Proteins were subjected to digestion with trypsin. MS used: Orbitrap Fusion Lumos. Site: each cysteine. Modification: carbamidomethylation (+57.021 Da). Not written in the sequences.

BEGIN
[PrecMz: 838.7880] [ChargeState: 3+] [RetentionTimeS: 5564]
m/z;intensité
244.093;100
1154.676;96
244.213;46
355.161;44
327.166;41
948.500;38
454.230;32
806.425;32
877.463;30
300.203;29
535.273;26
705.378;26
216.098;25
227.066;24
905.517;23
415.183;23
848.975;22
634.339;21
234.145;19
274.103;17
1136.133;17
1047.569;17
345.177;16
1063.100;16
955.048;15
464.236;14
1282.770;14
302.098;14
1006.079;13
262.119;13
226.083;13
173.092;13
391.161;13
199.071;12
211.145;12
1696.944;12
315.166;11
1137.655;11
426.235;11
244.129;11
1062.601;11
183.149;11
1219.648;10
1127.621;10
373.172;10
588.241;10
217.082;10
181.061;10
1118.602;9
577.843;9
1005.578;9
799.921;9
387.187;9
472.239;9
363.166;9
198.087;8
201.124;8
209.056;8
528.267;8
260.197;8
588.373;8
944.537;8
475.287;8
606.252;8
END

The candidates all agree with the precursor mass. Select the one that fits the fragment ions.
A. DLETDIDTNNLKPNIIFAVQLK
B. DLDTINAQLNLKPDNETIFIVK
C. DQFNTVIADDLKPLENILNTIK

The answer is DQFNTVIADDLKPLENILNTIK, option C. Count the b and y ions that match: 1 for A, 0 for B and 17 for C.

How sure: 0.99
Explained peaks: {"260.197": "y2", "475.287": "y4", "588.373": "y5", "944.537": "y8", "1154.676": "y10", "577.843": "y10²⁺", "1282.770": "y11", "1696.944": "y15", "848.975": "y15²⁺", "905.517": "y16²⁺", "955.048": "y17²⁺", "1005.578": "y18²⁺", "1062.601": "y19²⁺", "1136.133": "y20²⁺", "244.093": "b2", "391.161": "b3", "606.252": "b5", "1137.655": "y10-NH3", "1127.621": "y20-NH3²⁺", "226.083": "b2-H2O", "227.066": "b2-NH3", "588.241": "b5-H2O", "216.098": "a2", "363.166": "a3", "183.149": "internal PL-CO", "201.124": "internal TV", "211.145": "internal PL", "262.119": "internal FN", "302.098": "internal ADD", "315.166": "internal NTV", "415.183": "internal IADD", "454.230": "internal PLEN", "472.239": "internal DDLK", "1006.079": "y18²⁺ 13C", "1063.100": "y19²⁺ 13C"}